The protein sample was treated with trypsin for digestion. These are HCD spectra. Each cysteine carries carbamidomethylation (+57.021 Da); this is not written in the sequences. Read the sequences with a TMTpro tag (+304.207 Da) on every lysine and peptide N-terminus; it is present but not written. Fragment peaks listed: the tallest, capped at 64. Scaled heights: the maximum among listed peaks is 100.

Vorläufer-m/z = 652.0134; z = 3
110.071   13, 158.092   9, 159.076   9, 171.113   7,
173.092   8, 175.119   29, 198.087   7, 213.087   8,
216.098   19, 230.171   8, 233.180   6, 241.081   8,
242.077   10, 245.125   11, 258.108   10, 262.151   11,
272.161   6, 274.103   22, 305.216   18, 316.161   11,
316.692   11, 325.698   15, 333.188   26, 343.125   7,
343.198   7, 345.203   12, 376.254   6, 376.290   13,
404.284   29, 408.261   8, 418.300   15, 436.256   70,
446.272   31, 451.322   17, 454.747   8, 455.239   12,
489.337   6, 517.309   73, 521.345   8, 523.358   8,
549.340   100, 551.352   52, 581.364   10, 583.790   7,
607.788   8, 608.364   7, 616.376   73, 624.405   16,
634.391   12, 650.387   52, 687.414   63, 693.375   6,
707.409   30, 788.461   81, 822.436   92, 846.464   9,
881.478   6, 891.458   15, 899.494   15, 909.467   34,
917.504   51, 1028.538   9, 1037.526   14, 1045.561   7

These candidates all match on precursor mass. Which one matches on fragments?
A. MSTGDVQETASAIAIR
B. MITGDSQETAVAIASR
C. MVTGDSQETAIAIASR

Option B.

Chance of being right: 99%
Matched peaks: 158.092 -> y1-NH3; 159.076 -> int. TG; 171.113 -> int. AV; 173.092 -> int. TA; 175.119 -> y1; 198.087 -> int. SQ-H2O; 216.098 -> int. SQ; 245.125 -> y2-NH3; 258.108 -> int. QE; 262.151 -> y2; 272.161 -> int. ITG; 274.103 -> int. TGD; 305.216 -> cleaved tag; 316.161 -> y3-NH3; 333.188 -> y3; 343.198 -> int. TAVA; 408.261 -> a1; 436.256 -> b1; 446.272 -> y4; 517.309 -> y5; 521.345 -> a2; 549.340 -> b2; 616.376 -> y6; 650.387 -> b3; 687.414 -> y7; 707.409 -> b4; 788.461 -> y8; 822.436 -> b5; 891.458 -> b6-H2O; 899.494 -> y9-H2O; 909.467 -> b6; 917.504 -> y9; 1028.538 -> y10-NH3; 1037.526 -> b7; 1045.561 -> y10